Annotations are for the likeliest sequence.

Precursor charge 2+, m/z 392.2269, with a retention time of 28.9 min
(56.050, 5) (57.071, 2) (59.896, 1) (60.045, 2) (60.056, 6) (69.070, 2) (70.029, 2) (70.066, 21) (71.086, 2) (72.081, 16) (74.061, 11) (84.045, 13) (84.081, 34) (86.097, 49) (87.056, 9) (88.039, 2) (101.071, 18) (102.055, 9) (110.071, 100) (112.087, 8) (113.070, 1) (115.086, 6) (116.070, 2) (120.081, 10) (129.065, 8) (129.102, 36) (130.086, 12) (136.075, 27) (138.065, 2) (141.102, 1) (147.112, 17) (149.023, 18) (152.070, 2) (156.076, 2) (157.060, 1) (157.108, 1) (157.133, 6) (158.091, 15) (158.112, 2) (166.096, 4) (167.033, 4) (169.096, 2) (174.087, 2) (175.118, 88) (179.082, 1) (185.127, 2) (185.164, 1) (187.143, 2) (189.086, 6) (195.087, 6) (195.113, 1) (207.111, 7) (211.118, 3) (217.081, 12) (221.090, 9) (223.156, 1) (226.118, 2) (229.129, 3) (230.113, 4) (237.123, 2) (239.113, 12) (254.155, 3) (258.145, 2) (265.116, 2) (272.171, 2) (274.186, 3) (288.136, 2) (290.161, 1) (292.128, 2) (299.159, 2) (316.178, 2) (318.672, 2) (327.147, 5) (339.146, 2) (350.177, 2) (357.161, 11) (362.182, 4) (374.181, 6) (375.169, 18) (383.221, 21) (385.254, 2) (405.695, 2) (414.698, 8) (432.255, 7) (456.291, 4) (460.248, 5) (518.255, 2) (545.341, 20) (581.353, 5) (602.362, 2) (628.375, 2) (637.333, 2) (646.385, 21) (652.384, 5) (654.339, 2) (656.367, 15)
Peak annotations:
175.12: y1
432.26: y4
545.34: y5
646.39: y6
239.11: b2
157.11: y1-H2O
158.09: y1-NH3
229.13: y2-NH3
628.38: y6-H2O
211.12: a2
383.22: parent-H2O^2+
258.15: internal SVA
60.05: imm(S)
72.08: imm(V)
74.06: imm(T)
86.10: imm(L/I)
110.07: imm(H)
112.09: imm(R-NH3)
Peptide: HTISVAR (90%)
Elemental formula: C33H58N12O10
Organism: Saccharomyces cerevisiae
Stretches of unproven order: S4-A6

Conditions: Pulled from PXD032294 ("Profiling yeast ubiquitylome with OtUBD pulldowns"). Source species: Saccharomyces cerevisiae. The sample: material: whole cell lysate, affinity pulldown eluate; medium: YPD; time: mid-exponential phase. Proteins were digested with trypsin. The mass spectrometer was Q Exactive.